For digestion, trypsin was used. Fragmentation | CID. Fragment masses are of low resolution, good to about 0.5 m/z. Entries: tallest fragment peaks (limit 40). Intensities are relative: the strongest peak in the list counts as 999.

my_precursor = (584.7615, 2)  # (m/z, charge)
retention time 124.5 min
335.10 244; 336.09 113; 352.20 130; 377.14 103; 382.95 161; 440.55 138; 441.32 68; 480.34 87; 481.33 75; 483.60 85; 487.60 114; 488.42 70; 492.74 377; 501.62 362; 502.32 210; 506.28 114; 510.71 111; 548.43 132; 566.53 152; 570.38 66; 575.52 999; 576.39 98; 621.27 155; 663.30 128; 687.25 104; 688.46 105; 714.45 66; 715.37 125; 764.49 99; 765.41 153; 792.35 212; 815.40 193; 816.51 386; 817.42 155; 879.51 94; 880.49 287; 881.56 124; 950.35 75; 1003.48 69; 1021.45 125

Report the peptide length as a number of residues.
Residues: 10.

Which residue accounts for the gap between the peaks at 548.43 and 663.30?
The two peaks differ by 114.87; this matches aspartate (D), residue mass 115.03.

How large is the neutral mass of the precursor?
It is 1167.508 Da, since (m/z − 1.00728) × 2 gives that value.

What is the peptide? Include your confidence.
LTWFDEGTAE (99%)

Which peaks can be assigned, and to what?
- 377.14: y4
- 506.28: y5
- 548.43: b4
- 575.52: parent-H2O^2+
- 621.27: y6
- 663.30: b5
- 792.35: b6
- 950.35: b8
- 1003.48: b9-H2O
- 1021.45: b9

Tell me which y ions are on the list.
y4, y5 and y6.

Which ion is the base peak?
Ion parent-H2O^2+ is the peak at m/z 575.52: the whole peptide after loss of water.